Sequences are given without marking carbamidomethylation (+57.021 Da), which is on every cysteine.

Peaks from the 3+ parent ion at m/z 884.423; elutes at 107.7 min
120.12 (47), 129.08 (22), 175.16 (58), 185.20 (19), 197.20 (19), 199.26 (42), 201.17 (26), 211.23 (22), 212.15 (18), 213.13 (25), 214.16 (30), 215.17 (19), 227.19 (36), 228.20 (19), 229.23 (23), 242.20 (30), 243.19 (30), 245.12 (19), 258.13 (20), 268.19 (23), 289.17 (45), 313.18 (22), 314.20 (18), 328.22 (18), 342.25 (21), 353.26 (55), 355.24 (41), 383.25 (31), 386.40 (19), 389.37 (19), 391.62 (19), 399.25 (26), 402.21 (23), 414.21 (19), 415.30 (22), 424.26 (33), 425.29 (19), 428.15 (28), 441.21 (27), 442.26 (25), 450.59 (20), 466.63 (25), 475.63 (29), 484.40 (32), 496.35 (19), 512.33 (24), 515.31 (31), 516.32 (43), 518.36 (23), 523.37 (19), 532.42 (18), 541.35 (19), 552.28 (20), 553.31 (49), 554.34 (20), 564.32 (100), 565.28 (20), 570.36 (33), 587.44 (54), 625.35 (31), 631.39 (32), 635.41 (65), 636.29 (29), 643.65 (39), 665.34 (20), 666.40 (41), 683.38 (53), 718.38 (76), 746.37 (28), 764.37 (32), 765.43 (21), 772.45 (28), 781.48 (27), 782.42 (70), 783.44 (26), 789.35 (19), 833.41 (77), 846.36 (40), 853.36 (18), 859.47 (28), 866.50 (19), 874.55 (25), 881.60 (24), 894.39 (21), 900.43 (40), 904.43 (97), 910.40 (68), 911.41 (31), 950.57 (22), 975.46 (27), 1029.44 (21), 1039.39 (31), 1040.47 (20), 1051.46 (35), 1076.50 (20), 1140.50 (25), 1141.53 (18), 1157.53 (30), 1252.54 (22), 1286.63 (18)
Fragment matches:
m/z 175.16: y1
m/z 289.17: y3
m/z 402.21: y4
m/z 516.32: y5
m/z 587.44: y6
m/z 718.38: y7
m/z 833.41: y8
m/z 904.43: y9
m/z 1051.46: y10
m/z 1252.54: y12
m/z 211.23: b2
m/z 496.35: b5
m/z 625.35: b6
m/z 772.45: b7
m/z 900.43: b8
m/z 1029.44: b9
m/z 1157.53: b10
m/z 874.55: b15^2+
m/z 910.40: b16^2+
m/z 214.16: y2-H2O
m/z 1140.50: b10-NH3
m/z 120.12: imm F
m/z 1141.53: b10-NH3 M+1
Matches: {"LPLGDEFQEQLESNFADMANIGGR": 0.90}
Modifications: none
Chemical formula: C114H175N31O40S
Monoisotopic mass: 2650.2333 Da
Cleavages seen: 17 of 23
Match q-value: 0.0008
Neutral mass: 2650.247 Da

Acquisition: The sample derives from Salmonella phage SPN3US. The sample: material: cells; medium: M9CA medium with glucose. enzyme=trypsin. The peptides were measured on Orbitrap Fusion Lumos. MS2 resolution: low (0.5 m/z tolerance).